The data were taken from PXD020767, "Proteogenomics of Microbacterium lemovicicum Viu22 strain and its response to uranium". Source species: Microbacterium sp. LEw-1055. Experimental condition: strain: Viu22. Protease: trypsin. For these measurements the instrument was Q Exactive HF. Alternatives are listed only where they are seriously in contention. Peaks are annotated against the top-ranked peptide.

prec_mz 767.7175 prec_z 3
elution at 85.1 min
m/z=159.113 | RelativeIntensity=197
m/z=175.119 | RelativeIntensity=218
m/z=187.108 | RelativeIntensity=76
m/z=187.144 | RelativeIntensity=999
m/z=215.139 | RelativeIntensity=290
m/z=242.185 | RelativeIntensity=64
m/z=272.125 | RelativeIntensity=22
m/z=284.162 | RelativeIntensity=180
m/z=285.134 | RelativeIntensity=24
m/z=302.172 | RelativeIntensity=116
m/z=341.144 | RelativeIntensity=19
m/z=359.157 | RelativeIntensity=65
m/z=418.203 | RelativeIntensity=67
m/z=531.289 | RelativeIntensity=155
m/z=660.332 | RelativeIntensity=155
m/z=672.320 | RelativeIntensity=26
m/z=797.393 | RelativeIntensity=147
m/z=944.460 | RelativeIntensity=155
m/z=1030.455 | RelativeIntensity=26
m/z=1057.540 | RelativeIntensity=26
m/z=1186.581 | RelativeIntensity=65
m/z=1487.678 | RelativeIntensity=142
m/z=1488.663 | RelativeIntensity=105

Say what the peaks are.
175.12 = y1; 418.20 = y3; 531.29 = y4; 660.33 = y5; 797.39 = y6; 944.46 = y7; 1057.54 = y8; 1186.58 = y9; 1487.68 = y12; 215.14 = b2; 302.17 = b3; 284.16 = b3-H2O; 187.14 = a2; 159.11 = internal SV-CO; 187.11 = internal SV; 242.19 = internal LK; 272.13 = internal VGD; 285.13 = internal FH; 359.16 = internal SVGD

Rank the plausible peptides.
TLSVGDLKGEDEIFHELQDR (very high, 99%)

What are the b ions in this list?
b2 and b3.

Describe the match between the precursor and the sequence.
The computed m/z is 767.7168; the error is therefore +1.0 ppm.

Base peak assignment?
m/z: 187.144 | Ion: a2 | Description: the first 2 residues (TL), charge 1+, minus CO

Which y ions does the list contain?
y1, y3, y4, y5, y6, y7, y8, y9 and y12.